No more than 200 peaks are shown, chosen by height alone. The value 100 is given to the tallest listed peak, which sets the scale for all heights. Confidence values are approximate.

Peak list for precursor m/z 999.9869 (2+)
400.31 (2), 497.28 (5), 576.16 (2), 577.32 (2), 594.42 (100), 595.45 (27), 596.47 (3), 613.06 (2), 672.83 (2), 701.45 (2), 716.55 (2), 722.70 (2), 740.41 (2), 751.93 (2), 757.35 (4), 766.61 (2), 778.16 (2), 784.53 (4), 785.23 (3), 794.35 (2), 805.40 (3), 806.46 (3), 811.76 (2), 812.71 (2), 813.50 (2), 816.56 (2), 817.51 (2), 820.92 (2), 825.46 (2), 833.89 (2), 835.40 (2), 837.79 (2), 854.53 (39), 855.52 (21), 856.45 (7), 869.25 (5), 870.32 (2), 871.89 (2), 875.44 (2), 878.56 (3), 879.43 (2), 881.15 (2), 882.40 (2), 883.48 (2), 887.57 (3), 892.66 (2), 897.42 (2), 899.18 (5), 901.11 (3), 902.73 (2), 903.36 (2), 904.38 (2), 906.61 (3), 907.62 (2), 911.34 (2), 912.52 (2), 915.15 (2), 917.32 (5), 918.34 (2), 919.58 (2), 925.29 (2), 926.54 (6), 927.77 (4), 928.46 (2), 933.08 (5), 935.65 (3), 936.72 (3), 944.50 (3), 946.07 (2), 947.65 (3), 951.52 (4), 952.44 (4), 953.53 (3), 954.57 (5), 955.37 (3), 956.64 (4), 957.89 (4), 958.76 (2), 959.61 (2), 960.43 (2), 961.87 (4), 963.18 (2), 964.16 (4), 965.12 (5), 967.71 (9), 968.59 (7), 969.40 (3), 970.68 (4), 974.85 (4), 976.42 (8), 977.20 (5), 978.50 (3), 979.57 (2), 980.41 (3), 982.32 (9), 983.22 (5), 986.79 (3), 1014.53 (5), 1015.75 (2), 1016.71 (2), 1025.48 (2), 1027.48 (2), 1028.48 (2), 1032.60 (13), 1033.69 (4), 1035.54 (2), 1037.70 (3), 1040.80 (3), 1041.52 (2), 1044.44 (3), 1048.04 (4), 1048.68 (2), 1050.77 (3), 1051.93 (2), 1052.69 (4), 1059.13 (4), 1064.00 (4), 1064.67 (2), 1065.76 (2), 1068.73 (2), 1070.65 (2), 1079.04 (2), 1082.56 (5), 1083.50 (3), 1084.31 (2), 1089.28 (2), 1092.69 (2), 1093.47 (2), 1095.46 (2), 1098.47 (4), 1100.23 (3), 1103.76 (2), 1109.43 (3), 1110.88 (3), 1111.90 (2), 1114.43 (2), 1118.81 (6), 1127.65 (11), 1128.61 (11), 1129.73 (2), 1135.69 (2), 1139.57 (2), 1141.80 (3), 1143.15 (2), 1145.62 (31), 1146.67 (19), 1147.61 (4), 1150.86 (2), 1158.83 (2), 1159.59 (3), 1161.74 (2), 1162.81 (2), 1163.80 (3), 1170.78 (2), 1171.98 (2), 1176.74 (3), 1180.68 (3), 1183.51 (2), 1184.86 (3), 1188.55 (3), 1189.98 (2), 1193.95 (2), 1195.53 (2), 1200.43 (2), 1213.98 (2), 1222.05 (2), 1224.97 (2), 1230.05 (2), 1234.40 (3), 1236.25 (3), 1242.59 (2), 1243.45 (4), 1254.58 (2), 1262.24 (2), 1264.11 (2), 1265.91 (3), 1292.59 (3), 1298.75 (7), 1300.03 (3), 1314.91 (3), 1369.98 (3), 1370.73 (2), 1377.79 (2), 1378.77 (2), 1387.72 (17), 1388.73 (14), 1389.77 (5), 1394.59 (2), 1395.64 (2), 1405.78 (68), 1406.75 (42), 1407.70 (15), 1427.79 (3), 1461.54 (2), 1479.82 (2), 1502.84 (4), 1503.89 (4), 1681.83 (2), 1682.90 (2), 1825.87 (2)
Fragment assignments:
| m/z | ion |
|---|---|
| 400.31 | y3 |
| 497.28 | y4 |
| 594.42 | y5 |
| 854.53 | y7 |
| 967.71 | y8 |
| 1082.56 | y9 |
| 1298.75 | y11 |
| 1427.79 | y12 |
| 1032.60 | b9 |
| 1145.62 | b10 |
| 1405.78 | b12 |
| 1502.84 | b13 |
| 1014.53 | b9-H2O |
| 1127.65 | b10-H2O |
| 1387.72 | b12-H2O |
| 595.45 | y5 isotope |
| 855.52 | y7 isotope |
| 968.59 | y8 isotope |
| 1033.69 | b9 isotope |
| 1083.50 | y9 isotope |
| 1146.67 | b10 isotope |
| 1388.73 | b12-H2O isotope |
| 1406.75 | b12 isotope |
| 1503.89 | b13 isotope |
Candidate: ILDETEDTDLPYPPPQR, firm, 98%
Modified residues: none; Precursor error: +0.5 ppm; Intensity explained: 49%; Bonds covered: 8 of 16; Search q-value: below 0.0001; From protein: Dysferlin (Dysf, A0A0G2K7B6); Measured neutral mass: 1997.959 Da

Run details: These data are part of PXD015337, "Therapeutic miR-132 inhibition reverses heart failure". The biological material was derived from Rattus norvegicus. Proteins were subjected to digestion with trypsin. Acquisition instrument: Orbitrap Fusion Lumos. Fragment masses are of low resolution, good to about 0.5 m/z.